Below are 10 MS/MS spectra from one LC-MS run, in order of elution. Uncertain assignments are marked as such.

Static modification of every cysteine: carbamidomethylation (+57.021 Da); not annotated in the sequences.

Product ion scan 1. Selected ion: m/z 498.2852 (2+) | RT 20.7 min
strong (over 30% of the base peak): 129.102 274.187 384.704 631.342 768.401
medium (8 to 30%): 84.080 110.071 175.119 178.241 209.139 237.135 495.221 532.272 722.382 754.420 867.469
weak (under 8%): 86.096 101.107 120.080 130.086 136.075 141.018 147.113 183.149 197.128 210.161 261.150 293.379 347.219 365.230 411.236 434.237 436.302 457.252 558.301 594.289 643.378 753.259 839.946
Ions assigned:
y1 +R	175.119
y2 +V	274.187
y4 +E[+14.0157]D	532.272
y5 +V	631.342
y6 +H	768.401
y6++	384.704
y7 +V	867.469
y7++	434.237
b3 +KVH	365.230
b6 +VE[+14.0157]D	722.382
b2-H2O	210.161
b3-H2O	347.219
a1	101.107
internal VH-CO	209.139
internal VH	237.135
internal HVE[+14.0157]D	495.221
K-NH3 immonium	84.080
H immonium	110.071
Best hit: KVHVE[+14.0157]DVR, probability 70%; or KVHVED[+14.0157]VR, probability 20%
The doubt is over which residue is modified.

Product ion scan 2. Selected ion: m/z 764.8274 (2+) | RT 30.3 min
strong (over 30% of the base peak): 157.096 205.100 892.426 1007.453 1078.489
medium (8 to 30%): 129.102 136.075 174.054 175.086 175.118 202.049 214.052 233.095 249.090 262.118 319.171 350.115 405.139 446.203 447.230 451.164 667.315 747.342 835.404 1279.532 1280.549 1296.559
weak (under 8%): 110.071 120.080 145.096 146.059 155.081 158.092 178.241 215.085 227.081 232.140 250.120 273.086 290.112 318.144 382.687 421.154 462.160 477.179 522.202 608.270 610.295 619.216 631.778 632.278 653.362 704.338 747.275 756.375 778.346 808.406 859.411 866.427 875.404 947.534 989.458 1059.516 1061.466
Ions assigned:
y1 +R	175.118
y2 +G	232.140
y3 +S	319.171
y4 +Q	447.230
y5 +Y	610.295
y6 +G	667.315
y7++ +P	382.687
y8 +A	835.404
y9 +G	892.426
y10 +D	1007.453
y11 +A	1078.489
y12 +W[+31.9898]	1296.559
b2 +TM	233.095
b3 +W[+31.9898]	451.164
b4 +A	522.202
y1-NH3	158.092
y7-NH3	747.342
y9-NH3	875.404
y11-NH3	1061.466
y12-NH3	1279.532
b2-H2O	215.085
b5-H2O	619.216
b7-H2O	747.275
a2	205.100
internal PG	155.081
internal W[+31.9898]A-CO	262.118
internal W[+31.9898]A	290.112
internal PGY	318.144
internal MW[+31.9898]	350.115
internal W[+31.9898]AD	405.139
internal MW[+31.9898]A	421.154
internal PGYQ	446.203
internal W[+31.9898]ADG	462.160
Y immonium	136.075
Best hit: TMW[+31.9898]ADGAPGYQSGR, probability 90%

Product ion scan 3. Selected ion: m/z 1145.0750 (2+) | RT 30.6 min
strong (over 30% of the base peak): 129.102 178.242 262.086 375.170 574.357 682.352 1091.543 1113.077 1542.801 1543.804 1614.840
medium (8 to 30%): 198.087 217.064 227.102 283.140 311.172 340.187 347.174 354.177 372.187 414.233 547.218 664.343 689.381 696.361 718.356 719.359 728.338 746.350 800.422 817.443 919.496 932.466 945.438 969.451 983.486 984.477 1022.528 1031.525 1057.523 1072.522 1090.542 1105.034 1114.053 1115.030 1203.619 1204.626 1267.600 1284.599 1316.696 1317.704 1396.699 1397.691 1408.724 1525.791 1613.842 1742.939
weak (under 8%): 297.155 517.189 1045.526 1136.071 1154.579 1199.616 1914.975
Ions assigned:
y5	574.357
y6 +D	689.381
y7 +Q	817.443
y8 +D	932.466
y10 +GT	1090.542
y11 +L	1203.619
y12 +L	1316.696
y14 +PE	1542.801
y15 +A	1613.842
b2 +M[+15.9949]N	262.086
b3 +I	375.170
b5 +GD	547.218
b7 +KA	746.350
y1-H2O	129.102
y7-NH3	800.422
y10-H2O	1072.522
y14-NH3	1525.791
b2-CH4SO	198.087
b3-CH4SO	311.172
b7-CH4SO	682.352
b7-H2O	728.338
a3	347.174
a7	718.356
parent-NH3++	1136.071
internal PEL	340.187
internal GDKA	372.187
internal IGDK	414.233
a7 isotope	719.359
y10 isotope	1091.543
y11 isotope	1204.626
y12 isotope	1317.704
y14 isotope	1543.804
y15 isotope	1614.840
Best hit: M[+15.9949]NIGDKAPELLGTDQDGKEIK as its M+1 isotope, probability 99%

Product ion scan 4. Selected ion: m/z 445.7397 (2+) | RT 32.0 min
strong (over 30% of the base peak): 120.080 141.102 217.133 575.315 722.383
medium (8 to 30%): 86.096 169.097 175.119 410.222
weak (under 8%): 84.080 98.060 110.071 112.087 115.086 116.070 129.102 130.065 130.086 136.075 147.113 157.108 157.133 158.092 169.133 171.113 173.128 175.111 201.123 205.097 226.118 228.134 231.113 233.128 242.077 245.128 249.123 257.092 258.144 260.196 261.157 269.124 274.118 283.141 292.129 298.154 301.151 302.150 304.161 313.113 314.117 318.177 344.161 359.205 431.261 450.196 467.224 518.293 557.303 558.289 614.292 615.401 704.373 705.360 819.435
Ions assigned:
y1 +R	175.119
y2 +E[+14.0157]	318.177
y3 +L	431.261
y4 +S	518.293
y5 +G	575.315
y6 +F	722.383
y7 +P	819.435
y7++	410.222
b2 +AP	169.097
y1-H2O	157.108
y1-NH3	158.092
y2-NH3	301.151
y5-H2O	557.303
y5-NH3	558.289
y6-H2O	704.373
y6-NH3	705.360
b3-H2O	298.154
a2	141.102
internal SL-CO	173.128
internal SL	201.123
internal FG	205.097
internal PF-CO	217.133
internal PF	245.128
internal GSL	258.144
internal FGS-H2O	274.118
internal FGS	292.129
internal PFG	302.150
L/I immonium	86.096
R-NH3 immonium	112.087
F immonium	120.080
Best hit: APFGSLE[+14.0157]R, probability 90%

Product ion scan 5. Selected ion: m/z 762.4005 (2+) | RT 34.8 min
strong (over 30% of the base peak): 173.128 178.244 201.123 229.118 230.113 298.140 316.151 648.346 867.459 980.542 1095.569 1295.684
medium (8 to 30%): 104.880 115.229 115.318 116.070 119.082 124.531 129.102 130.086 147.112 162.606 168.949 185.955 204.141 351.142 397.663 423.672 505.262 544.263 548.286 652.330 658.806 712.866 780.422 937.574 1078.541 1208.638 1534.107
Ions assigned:
y1 +K	147.112
y4 +NTE[+14.0157]	505.262
y5 +F	652.330
y6 +K	780.422
y7 +S	867.459
y8 +I	980.542
y9 +D	1095.569
y9++	548.286
y11 +SL	1295.684
y11++	648.346
y12++ +E	712.866
b2 +VE	229.118
b3 +S	316.151
b5 +LD	544.263
y1-H2O	129.102
y1-NH3	130.086
y9-NH3	1078.541
b3-H2O	298.140
a2	201.123
Best hit: VESLDISKFNTE[+14.0157]K, probability 85%

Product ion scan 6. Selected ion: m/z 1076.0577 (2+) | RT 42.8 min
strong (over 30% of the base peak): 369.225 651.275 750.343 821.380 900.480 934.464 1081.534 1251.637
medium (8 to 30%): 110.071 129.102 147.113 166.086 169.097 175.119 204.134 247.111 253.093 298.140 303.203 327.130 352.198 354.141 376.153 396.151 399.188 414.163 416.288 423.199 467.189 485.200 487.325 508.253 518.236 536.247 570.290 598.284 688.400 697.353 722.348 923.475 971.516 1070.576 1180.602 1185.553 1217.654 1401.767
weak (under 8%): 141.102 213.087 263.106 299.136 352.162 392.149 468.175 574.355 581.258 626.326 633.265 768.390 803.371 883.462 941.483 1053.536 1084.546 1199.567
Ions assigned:
y1 +K	147.113
y2 +G	204.134
y3 +V	303.203
y4 +I	416.288
y5 +A	487.325
y6 +S	574.355
y7 +N	688.400
y9 +PD	900.480
y10 +A	971.516
y11 +V	1070.576
y12 +F	1217.654
y14 +AI	1401.767
b2 +[+26.0157]-AA	169.097
b3 +E	298.140
b4 +T	399.188
b5 +H	536.247
b6 +D	651.275
b7 +V	750.343
b8 +A	821.380
b9 +I	934.464
b10 +F	1081.534
b11 +V	1180.602
b12 +A	1251.637
b12++	626.326
y1-H2O	129.102
b5-H2O	518.236
b6-H2O	633.265
b8-H2O	803.371
a2	141.102
a5	508.253
a7	722.348
a10	1053.536
internal PD	213.087
internal HD	253.093
internal PDN	327.130
internal HDV	352.162
internal THD	354.141
internal PDNS	414.163
internal HDVA	423.199
internal PDNSA	485.200
internal PDNSAI	598.284
H immonium	110.071
Best hit: [+26.0157]-AAETHDVAIFVAPDNSAIVGK, probability 90%

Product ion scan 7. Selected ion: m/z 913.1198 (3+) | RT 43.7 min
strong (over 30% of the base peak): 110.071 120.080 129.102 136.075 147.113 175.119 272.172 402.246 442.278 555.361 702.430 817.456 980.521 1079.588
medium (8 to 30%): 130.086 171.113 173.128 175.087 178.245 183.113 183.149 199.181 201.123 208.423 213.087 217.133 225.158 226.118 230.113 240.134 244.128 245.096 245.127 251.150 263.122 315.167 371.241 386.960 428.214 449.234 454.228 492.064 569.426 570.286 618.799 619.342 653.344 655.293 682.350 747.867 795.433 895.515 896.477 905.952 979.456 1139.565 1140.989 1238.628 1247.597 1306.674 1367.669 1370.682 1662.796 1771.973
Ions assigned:
y1 +R	175.119
y2 +P	272.172
y3 +V	371.241
y4 +A	442.278
y5 +L	555.361
y6 +F	702.430
y7 +D	817.456
y8 +Y	980.521
y9 +V	1079.588
y12 +GSM[+15.9949]	1370.682
b2 +LS	201.123
b6	682.350
b7 +L	795.433
b8 +T	896.477
b11 +AN[+0.9840]G	1139.565
b11++	570.286
b12 +V	1238.628
b13 +E	1367.669
y12-CH4SO	1306.674
b2-H2O	183.113
a2	173.128
internal AV	171.113
internal DK	244.128
internal HL	251.150
H immonium	110.071
F immonium	120.080
Y immonium	136.075
Best hit: LSDKTHLTAN[+0.9840]GVEGSM[+15.9949]VYDFLAVPR, probability 90%

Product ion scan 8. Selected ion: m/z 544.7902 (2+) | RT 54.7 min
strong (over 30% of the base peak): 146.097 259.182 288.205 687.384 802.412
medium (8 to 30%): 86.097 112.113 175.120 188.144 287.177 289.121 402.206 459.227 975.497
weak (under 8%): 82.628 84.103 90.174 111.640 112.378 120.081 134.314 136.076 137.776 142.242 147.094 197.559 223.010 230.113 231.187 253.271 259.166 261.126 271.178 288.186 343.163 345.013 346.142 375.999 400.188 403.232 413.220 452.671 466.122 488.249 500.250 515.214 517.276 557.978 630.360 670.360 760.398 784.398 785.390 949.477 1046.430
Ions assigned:
y1 +R	175.120
y2 +I	288.205
y3 +D	403.232
y4 +N	517.276
y5 +L	630.360
y6 +G	687.384
y7 +D	802.412
y8 +F	949.477
b2 +[+26.0157]-IF	287.177
b3 +D	402.206
b4 +G	459.227
y2-NH3	271.178
y4-NH3	500.250
y6-NH3	670.360
y7-H2O	784.398
y7-NH3	785.390
a1	112.113
a2	259.182
internal LND	343.163
internal DGLN	400.188
L/I immonium	86.097
F immonium	120.081
Best hit: [+26.0157]-IFDGLNDIR, probability 80%

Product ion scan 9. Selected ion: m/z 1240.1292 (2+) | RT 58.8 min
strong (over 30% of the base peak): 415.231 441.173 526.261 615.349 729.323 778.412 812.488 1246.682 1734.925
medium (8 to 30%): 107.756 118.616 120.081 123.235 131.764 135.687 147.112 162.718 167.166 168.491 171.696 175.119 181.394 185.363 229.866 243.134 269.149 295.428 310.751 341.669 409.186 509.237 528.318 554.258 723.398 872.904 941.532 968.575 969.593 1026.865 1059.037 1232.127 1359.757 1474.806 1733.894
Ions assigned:
y1 +R	175.119
y3 +PE[+14.0157]	415.231
y4 +L	528.318
y5 +S	615.349
y6 +Y	778.412
y10	1246.682
y11 +I	1359.757
y12 +D	1474.806
y15 +SAT	1733.894
b7-NH3	729.323
F immonium	120.081
Best hit: QGFEGNLSATDILNQIYSLPE[+14.0157]R, probability 40%

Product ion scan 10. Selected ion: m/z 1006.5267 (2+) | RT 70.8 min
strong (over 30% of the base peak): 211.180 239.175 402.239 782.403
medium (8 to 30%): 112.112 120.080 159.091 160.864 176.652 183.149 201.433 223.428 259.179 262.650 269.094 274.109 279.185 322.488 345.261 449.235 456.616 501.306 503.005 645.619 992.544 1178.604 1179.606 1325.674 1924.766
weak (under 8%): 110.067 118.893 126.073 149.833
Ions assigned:
y4	449.235
y7 +GYI	782.403
y9 +PI	992.544
y11 +DA	1178.604
y12 +F	1325.674
b2 +[+26.0157]-VL	239.175
b3 +Y	402.239
b4 +V	501.306
a2	211.180
F immonium	120.080
W immonium	159.091
y11 isotope	1179.606
Best hit: [+26.0157]-VLYVWFDAPIGYISNTK, probability 85%

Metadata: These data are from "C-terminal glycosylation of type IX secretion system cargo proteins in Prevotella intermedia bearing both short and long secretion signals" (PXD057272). Organism of origin: Prevotella intermedia ATCC 25611 = DSM 20706. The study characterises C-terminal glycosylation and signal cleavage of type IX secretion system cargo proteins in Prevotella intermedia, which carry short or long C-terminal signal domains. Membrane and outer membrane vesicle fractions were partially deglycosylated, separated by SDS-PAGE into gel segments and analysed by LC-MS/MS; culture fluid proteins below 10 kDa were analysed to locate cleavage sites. Anaerobic culture 24 h; membrane, vesicle and culture fluid fractions; partial TFMS deglycosylation; SDS-PAGE into 12 gel segments, in-gel trypsin digestion; nanoLC-MS/MS on Orbitrap Fusion Lumos with FAIMS (-25/-45 V), HCD and targeted CID. Recorded for this sample: strain: ATCC 25611; medium: brain-heart infusion and tryptic soy broth with hemin, vitamin K and cysteine; time: 24 h growth. enzyme=trypsin. MS/MS acquired on Orbitrap Fusion Lumos.